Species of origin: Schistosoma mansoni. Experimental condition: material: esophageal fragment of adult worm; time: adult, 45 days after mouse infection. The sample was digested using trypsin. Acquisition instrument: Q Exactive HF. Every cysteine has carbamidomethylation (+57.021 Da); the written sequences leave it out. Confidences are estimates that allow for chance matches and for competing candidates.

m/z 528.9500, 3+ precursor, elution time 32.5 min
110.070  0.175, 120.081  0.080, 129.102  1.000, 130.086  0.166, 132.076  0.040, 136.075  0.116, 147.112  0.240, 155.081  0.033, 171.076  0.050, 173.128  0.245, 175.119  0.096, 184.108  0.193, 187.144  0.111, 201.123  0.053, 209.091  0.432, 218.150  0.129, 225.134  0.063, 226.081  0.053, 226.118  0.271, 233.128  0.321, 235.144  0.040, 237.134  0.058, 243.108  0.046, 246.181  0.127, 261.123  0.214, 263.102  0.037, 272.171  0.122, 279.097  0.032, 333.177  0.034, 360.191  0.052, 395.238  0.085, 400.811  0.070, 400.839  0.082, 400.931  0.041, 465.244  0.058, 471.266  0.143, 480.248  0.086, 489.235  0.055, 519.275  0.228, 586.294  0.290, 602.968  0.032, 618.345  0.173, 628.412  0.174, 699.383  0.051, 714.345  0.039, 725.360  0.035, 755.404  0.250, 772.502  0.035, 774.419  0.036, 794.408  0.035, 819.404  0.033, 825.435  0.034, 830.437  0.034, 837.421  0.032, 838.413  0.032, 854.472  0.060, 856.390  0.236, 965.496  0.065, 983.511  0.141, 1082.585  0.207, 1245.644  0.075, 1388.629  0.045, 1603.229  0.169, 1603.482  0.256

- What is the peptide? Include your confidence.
  NKPYVEVHVGSEVK
Est. probability: 0.99
Competing matches: none close

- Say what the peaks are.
  H immonium at 110.070 | y1-H2O at 129.102 | y1-NH3 at 130.086 | Y immonium at 136.075 | y1 at 147.112 | b2-H2O at 225.134 | b2-NH3 at 226.118 | y2 at 246.181 | int(PYV) at 360.191 | int(VEVH) at 465.244 | int(PYVE) at 489.235 | y5 at 519.275 | y6 at 618.345 | b6-NH3 at 714.345 | int(PYVEVH) at 725.360 | y7 at 755.404 | b7 at 830.437 | y8 at 854.472 | y9-H2O at 965.496 | y9 at 983.511 | y10 at 1082.585 | y11 at 1245.644

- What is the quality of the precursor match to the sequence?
  We calculate m/z 528.9509, so the error is -1.6 ppm.

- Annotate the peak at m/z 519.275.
  That peak, m/z 519.275, is y5: the last 5 residues (GSEVK), charge 1+.

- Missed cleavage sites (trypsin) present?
  None were missed.

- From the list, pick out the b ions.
  b7.